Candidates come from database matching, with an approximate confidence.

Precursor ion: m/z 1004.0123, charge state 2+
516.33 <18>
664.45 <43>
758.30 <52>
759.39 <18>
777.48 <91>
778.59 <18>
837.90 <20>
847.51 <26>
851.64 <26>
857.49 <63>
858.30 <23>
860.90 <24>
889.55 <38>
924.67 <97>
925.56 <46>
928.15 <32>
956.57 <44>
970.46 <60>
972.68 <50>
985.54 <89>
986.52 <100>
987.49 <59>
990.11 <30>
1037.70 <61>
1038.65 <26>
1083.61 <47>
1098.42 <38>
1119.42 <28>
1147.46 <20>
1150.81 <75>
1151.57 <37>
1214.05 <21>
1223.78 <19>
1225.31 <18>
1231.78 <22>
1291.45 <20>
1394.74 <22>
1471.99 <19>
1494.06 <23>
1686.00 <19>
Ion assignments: y5 = 664.45; y6 = 777.48; y7 = 924.67; y8 = 1037.70; y9 = 1150.81; b6 = 758.30; b7 = 857.49; b8 = 970.46; b9 = 1083.61; b14 = 1686.00; y10-H2O = 1231.78; b6 iso1 = 759.39; y6 iso1 = 778.59; b7 iso1 = 858.30; y7 iso1 = 925.56; y8 iso1 = 1038.65
Peptide: [Carbamidomethyl]-DVNEQDVLLFIDNIFR, 30%
Precursor neutral mass: 2006.010 Da

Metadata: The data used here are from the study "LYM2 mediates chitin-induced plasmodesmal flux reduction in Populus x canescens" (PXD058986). Sample origin: Populus tremula x Populus alba. Conditions of this sample: strain: INRA 717-1B4; material: leaf; extract: chitin bead affinity pull-down, SDS-PAGE gel slice in-gel tryptic digest. Enzymatic digestion was performed using trypsin. Data were collected on LTQ Orbitrap Velos. Fragment tolerance: 0.5 m/z.